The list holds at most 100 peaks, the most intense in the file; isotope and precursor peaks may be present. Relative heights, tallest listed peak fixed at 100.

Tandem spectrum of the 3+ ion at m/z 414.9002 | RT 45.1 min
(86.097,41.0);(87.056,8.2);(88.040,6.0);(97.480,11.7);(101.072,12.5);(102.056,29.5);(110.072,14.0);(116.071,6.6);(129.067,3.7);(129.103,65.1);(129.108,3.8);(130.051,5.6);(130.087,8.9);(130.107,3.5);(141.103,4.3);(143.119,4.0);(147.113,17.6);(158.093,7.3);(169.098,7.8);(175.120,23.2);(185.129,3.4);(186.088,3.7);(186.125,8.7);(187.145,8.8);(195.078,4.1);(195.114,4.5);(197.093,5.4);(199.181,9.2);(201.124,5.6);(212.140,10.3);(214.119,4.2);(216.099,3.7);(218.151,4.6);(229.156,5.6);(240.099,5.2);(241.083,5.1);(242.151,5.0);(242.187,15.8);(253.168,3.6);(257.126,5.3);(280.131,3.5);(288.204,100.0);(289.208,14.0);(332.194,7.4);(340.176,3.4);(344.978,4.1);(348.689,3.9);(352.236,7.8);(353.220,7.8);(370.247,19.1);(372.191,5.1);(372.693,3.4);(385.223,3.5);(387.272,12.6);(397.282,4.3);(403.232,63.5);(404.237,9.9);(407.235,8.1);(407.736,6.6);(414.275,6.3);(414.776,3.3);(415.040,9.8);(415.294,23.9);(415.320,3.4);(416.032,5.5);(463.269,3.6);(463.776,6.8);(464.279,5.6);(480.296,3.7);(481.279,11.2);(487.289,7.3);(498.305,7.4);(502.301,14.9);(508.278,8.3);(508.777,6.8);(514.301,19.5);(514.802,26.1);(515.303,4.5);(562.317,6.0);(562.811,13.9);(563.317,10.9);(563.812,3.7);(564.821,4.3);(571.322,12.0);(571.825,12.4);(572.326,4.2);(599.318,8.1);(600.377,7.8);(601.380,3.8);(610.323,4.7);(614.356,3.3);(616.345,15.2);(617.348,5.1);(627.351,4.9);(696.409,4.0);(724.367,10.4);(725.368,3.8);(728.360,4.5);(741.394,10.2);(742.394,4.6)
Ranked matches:
1. KIQQENVDLR (99%)
Chemical formula: C52H91N17O18; Theoretical neutral mass: 1241.6728 Da; Precursor mass error: +4.8 ppm; Bonds covered: 8 of 9; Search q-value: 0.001; Observed mass: 1241.679 Da; Order not shown by the fragments: K1-I2
Peak annotations: 86.10 [immonium L/I], 87.06 [immonium N], 88.04 [immonium D], 101.07 [immonium Q], 102.06 [immonium E], 158.09 [y1-NH3], 175.12 [y1], 186.13 [internal NV-CO], 214.12 [internal NV], 242.15 [internal IQ], 242.19 [b2], 257.13 [internal QQ], 288.20 [y2], 289.21 [y2 M+1], 352.24 [b3-H2O], 353.22 [b3-NH3], 370.25 [b3], 385.22 [y3-H2O], 403.23 [y3], 404.24 [y3 M+1], 480.30 [b4-H2O], 481.28 [b4-NH3], 498.31 [b4], 502.30 [y4], 599.32 [y5-NH3], 610.32 [b5-NH3], 616.35 [y5], 617.35 [y5 M+1], 627.35 [b5], 724.37 [b6-NH3], 725.37 [b6-NH3 M+1], 728.36 [y6-NH3], 741.39 [b6], 742.39 [b6 M+1]

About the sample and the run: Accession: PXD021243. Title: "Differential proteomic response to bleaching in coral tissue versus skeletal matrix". The sample: organism: Montipora capitata; material: skeletal matrix; treatment: non-bleached. Digestion of the proteins employed trypsin. Mass spectrometer: Q Exactive. Fragmentation method: HCD.